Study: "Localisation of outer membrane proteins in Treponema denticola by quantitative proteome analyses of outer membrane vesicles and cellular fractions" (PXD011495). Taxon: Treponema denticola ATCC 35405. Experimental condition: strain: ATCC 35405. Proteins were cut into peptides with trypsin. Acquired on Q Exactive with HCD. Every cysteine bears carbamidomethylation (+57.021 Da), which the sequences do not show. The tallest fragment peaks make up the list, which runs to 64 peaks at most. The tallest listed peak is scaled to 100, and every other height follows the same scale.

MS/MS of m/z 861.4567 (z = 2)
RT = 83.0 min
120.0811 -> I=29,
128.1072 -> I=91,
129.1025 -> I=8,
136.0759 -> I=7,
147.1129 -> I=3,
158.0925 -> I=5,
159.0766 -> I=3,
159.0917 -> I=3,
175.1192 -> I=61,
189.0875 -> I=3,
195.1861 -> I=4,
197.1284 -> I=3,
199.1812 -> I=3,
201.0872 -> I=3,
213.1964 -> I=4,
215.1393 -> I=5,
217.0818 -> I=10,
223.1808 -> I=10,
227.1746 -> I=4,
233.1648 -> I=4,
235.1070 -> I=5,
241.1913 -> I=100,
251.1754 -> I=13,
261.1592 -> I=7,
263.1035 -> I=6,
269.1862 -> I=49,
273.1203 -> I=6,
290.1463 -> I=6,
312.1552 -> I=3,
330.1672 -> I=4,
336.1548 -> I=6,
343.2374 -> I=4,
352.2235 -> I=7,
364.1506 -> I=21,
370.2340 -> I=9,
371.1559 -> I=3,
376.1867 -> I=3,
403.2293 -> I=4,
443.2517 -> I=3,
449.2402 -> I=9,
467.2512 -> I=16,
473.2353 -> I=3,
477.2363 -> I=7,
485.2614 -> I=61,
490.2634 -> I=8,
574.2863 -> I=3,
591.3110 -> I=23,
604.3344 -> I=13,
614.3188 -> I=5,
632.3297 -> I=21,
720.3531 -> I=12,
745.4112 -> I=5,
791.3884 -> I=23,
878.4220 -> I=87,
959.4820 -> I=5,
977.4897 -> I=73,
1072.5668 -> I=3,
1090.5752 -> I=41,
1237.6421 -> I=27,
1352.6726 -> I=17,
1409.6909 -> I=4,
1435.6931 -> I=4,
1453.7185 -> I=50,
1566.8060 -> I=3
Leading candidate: (ac)-LITDFLVSAETSLDR
Probability correct: 80%
Observed mass: 1720.899 Da
Interpreted peaks: imm F (120.0811); a1+ (128.1072); y1-NH3+ (158.0925); internal SA (159.0766); y1+ (175.1192); internal TS (189.0875); internal IT-H2O (197.1284); internal AE (201.0872); internal IT (215.1393); internal TD (217.0818); internal FL-CO (233.1648); internal DF-CO (235.1070); a2+ (241.1913); b2-H2O+ (251.1754); internal FL (261.1592); internal DF (263.1035); b2+ (269.1862); y2-NH3+ (273.1203); y2+ (290.1463); internal ITD-H2O (312.1552); internal ITD (330.1672); b3-H2O+ (352.2235); internal TDF (364.1506); b3+ (370.2340); internal DFL (376.1867); y3+ (403.2293); b4-H2O+ (467.2512); y4-NH3+ (473.2353); internal ITDF (477.2363); b4+ (485.2614); y4+ (490.2634); y5-NH3+ (574.2863); y5+ (591.3110); a5+ (604.3344); b5-H2O+ (614.3188); b5+ (632.3297); y6+ (720.3531); b6+ (745.4112); y7+ (791.3884); y8+ (878.4220); y9-H2O+ (959.4820); y9+ (977.4897); y10-H2O+ (1072.5668); y10+ (1090.5752); y11+ (1237.6421); y12+ (1352.6726); y13+ (1453.7185); y14+ (1566.8060)